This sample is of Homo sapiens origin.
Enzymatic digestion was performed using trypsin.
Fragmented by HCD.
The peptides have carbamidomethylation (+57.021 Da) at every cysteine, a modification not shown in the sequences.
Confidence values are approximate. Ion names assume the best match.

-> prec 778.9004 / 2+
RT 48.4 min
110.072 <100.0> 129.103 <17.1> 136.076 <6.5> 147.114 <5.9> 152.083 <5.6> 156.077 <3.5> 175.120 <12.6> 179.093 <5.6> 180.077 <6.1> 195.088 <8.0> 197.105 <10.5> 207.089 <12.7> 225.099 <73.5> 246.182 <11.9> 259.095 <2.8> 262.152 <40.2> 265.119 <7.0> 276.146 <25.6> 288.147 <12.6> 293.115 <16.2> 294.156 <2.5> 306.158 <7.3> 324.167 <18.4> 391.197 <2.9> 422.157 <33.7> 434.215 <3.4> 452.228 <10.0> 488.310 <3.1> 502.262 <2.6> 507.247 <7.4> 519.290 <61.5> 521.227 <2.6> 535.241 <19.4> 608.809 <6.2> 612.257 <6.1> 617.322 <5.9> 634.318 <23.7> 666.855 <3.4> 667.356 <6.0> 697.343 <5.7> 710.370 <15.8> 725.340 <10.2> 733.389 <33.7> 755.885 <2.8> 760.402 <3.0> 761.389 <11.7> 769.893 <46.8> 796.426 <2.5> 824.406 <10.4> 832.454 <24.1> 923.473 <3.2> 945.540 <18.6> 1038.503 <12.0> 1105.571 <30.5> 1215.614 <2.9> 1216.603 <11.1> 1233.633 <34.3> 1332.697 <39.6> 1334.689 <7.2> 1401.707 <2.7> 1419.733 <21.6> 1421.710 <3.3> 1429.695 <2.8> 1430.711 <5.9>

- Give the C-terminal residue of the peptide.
  Arginine (R).

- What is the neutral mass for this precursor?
  From (m/z − 1.00728) × 2 we get 1555.786 Da.

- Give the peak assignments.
  110.072 = H immonium, 225.099 = b2, 519.290 = y4, 769.893 = precursor-H2O++, 262.152 = y2, 1332.697 = y11, 1233.633 = y10, 733.389 = y6, 1105.571 = y9, 832.454 = y7, 634.318 = y5, 1419.733 = y12, 945.540 = y8, 324.167 = b3, 710.370 = y12++, 207.089 = b2-H2O, 175.120 = y1, 1038.503 = b9, 1216.603 = y10-NH3, 197.105 = a2, 824.406 = b7, 725.340 = b6, 452.228 = b4, 306.158 = b3-H2O, 608.809 = y10-NH3++, 612.257 = b5, 617.322 = y10++, 697.343 = a6, 434.215 = b4-H2O, 666.855 = y11++, 923.473 = b8, 1215.614 = y10-H2O, 391.197 = y3, 1401.707 = y12-H2O, 502.262 = y4-NH3

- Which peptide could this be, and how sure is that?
  HSVQCLVVDKESR, high, 99%

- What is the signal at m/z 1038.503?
  The peak at m/z 1038.503 is assigned to b9, which represents the first 9 residues (HSVQCLVVD), charge 1+.

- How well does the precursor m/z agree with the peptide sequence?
  Computed m/z 778.8961, giving +5.5 ppm error.

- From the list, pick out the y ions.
  y1, y2, y3, y4, y5, y6, y7, y8, y9, y10, y11 and y12.